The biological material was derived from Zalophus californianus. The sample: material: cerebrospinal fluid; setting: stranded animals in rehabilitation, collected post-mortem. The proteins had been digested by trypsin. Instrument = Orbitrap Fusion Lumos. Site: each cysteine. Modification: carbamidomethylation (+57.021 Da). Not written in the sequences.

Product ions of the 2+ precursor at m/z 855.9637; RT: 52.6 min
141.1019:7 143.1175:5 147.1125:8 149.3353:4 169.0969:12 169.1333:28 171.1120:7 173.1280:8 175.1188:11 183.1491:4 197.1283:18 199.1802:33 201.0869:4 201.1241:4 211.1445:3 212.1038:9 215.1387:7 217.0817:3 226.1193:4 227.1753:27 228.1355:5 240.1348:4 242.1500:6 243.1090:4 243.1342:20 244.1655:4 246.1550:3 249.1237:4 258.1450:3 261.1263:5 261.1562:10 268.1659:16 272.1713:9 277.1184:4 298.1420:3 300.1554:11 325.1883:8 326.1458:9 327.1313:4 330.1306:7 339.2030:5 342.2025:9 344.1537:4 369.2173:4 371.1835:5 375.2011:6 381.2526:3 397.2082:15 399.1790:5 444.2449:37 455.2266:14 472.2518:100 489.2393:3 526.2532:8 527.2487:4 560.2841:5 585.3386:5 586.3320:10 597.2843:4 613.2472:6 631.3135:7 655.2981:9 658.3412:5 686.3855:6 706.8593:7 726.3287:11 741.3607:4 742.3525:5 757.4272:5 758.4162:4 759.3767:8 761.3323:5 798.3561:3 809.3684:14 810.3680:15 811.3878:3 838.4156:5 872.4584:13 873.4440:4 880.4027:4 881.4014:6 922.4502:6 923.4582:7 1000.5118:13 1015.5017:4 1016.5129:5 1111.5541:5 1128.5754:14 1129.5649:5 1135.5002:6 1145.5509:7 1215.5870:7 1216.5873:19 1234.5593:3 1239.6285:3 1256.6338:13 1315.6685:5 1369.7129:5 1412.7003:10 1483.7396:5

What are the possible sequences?
LEVLQQQLQAANEAR (confidence 0.99)

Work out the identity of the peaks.
y1 175.1188 | a2 215.1387 | b2 243.1342 | y2 246.1550 | b3 342.2025 | y7-18^2 371.1835 | y3 375.2011 | y4 489.2393 | y5 560.2841 | y6 631.3135 | y7-18 741.3607 | y7-17 742.3525 | y7 759.3767 | y8 872.4584 | y9 1000.5118 | y10-17 1111.5541 | y10 1128.5754 | y11-17 1239.6285 | y11 1256.6338 | y12 1369.7129
Another precursor seems to contribute: LIAPVAEEEATIPNNK/2 at m/z 854.96, with y1 147.1125 | b2 227.1753 | y2 261.1562 | y4 472.2518 | y5 585.3386 | y6 686.3855 | y9 1015.5017 | y11 1215.5870